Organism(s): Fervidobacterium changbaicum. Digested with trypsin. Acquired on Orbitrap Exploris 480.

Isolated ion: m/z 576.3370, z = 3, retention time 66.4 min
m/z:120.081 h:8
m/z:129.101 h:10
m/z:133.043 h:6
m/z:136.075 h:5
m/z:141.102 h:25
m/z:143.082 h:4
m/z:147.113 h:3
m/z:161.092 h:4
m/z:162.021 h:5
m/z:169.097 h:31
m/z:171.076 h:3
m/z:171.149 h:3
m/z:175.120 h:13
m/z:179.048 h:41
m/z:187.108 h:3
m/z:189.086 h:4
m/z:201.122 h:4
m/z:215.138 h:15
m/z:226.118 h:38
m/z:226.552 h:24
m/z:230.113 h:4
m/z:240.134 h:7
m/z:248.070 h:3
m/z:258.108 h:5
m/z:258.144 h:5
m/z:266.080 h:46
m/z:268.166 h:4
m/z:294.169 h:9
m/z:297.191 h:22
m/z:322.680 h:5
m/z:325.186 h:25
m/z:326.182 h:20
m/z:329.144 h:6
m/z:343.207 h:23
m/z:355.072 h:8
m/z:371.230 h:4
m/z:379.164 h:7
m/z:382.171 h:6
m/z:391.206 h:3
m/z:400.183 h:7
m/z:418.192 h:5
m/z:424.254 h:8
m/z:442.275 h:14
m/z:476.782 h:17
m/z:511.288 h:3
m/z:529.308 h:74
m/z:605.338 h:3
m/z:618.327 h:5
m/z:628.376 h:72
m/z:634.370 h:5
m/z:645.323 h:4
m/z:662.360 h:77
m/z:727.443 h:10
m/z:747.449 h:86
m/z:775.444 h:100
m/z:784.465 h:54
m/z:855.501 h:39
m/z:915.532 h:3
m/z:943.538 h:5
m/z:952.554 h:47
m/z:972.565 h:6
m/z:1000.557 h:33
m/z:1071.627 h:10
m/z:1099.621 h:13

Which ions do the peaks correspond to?
136.075 = immonium Y; 141.102 = int. PA-CO; 169.097 = int. PA; 175.120 = y1; 187.108 = int. VS; 215.138 = int. LT; 226.118 = int. PAG; 268.166 = int. GIP; 294.169 = b5-H2O++; 322.680 = b6-H2O++; 325.186 = int. PAGV; 326.182 = y3-NH3; 343.207 = y3; 391.206 = b3; 424.254 = int. PAGVV; 442.275 = y4; 476.782 = y10++; 511.288 = int. PAGVVS; 529.308 = y5; 605.338 = b5; 628.376 = y6; 634.370 = a6; 662.360 = b6; 727.443 = y7; 747.449 = a7; 775.444 = b7; 784.465 = y8; 855.501 = y9; 915.532 = a9; 943.538 = b9; 952.554 = y10; 972.565 = a10; 1000.557 = b10; 1071.627 = a11; 1099.621 = b11

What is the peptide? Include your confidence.
  RYALTGIPAGVVSVPAR (0.99)